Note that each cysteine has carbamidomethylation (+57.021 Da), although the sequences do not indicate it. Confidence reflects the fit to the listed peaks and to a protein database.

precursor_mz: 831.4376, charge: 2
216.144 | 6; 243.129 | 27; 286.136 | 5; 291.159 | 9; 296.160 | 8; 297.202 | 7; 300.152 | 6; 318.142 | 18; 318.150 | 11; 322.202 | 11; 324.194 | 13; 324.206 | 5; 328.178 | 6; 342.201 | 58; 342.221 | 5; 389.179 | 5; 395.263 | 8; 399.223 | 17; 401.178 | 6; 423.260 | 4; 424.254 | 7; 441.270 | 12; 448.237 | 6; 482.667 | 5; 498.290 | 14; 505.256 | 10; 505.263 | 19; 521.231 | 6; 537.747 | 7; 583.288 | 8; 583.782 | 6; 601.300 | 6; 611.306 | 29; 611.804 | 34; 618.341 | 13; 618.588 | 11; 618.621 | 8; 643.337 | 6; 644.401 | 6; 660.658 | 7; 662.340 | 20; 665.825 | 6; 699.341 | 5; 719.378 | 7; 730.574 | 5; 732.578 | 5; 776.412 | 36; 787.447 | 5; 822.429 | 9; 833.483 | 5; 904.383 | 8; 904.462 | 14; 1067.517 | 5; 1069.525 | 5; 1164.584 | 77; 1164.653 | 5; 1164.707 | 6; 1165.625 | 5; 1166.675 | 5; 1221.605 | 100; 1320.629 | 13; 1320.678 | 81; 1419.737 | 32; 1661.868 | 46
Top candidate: ELVVGPYQGTLGCLR - high, 99%
Modified residues: only the fixed ones | Chemical formula: C73H120N20O22S | Monoisotopic mass: 1660.8607 Da | Error: -0.0 ppm | Cleavages seen: 11 of 14 | Taxon: Caulobacter vibrioides
Ion assignments: y3 448.237, y4 505.256, y5 618.341, y6 719.378, y7 776.412, y8 904.462, y9 1067.517, y10 1164.584, y11 1221.605, y11++ 611.306, y12 1320.678, y13 1419.737, b3 342.201, b4 441.270, b5 498.290, b3-H2O 324.194, b4-H2O 423.260, precursor-H2O++ 822.429, precursor 1661.868, int PYQ 389.179, y11++ iso1 611.804

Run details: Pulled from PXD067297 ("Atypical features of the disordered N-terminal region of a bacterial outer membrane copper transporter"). Derived from Caulobacter vibrioides NA1000. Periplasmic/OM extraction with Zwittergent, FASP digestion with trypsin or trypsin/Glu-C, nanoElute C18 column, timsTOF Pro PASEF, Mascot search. Experimental condition: strain: NA1000; medium: PYE. Protease used: trypsin. Run on timsTOF Pro.